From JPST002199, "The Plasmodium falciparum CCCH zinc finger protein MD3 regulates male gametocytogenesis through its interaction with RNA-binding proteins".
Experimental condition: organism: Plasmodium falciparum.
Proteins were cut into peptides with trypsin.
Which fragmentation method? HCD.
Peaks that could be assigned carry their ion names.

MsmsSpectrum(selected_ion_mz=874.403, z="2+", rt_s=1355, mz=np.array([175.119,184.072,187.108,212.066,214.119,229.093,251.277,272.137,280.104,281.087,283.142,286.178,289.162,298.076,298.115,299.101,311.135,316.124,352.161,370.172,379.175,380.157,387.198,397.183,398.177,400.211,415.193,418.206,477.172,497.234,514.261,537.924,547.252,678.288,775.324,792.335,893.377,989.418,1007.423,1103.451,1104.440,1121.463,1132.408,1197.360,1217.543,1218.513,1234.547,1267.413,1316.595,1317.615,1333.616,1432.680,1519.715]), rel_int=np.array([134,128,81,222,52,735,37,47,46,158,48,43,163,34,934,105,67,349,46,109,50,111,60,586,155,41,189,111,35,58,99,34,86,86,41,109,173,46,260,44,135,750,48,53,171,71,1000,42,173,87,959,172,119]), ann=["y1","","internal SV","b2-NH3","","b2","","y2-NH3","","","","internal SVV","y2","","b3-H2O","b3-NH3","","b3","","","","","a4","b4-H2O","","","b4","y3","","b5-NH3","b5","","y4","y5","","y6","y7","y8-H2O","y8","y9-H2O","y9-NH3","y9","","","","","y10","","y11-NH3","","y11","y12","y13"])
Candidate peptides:
- NNSVVLNNTNMEENR, probability 99%
PTMs: none | Formula: C68H114N24O28S | Monoisotopic mass: 1746.7955 Da | Share of listed intensity explained: 83% | Stretches of unproven order: none